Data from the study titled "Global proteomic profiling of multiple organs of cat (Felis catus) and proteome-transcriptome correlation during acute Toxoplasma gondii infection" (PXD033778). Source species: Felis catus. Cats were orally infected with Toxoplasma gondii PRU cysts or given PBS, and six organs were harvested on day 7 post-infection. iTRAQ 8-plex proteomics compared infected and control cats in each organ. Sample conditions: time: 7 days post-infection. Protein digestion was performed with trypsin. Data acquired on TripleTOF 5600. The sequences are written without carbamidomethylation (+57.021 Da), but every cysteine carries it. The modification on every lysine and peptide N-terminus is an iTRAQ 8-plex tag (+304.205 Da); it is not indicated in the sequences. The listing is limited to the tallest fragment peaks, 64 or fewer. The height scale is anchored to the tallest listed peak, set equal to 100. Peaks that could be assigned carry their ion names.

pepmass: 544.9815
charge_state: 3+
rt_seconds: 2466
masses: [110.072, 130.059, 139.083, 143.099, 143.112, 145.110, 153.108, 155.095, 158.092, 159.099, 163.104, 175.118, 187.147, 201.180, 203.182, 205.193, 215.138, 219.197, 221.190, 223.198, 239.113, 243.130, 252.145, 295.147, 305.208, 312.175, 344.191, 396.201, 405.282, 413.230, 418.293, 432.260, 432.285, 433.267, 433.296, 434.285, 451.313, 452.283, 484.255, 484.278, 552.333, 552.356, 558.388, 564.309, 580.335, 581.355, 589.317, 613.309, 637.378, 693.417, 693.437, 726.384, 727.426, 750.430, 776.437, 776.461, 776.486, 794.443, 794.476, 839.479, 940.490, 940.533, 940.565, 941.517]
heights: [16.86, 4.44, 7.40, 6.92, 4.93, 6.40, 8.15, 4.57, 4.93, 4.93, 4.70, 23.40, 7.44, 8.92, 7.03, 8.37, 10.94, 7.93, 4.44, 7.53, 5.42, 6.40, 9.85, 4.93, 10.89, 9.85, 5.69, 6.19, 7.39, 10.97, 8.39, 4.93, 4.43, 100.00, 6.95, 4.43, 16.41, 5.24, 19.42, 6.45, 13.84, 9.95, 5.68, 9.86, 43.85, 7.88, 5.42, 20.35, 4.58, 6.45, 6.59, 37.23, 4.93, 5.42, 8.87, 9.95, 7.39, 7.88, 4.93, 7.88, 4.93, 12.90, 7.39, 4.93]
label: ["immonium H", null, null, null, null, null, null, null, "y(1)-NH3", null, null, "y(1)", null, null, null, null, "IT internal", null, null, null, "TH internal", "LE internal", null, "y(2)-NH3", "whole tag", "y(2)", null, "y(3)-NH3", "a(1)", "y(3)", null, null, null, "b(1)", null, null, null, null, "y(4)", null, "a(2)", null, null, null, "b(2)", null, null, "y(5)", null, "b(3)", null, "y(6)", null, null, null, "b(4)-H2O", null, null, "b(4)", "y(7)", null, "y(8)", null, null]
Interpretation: QFITILEATHR - almost certain, 99%
Calculated mass: 1631.9302 Da
Error: -4.6 ppm
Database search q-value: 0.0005
Stretches of unproven order: none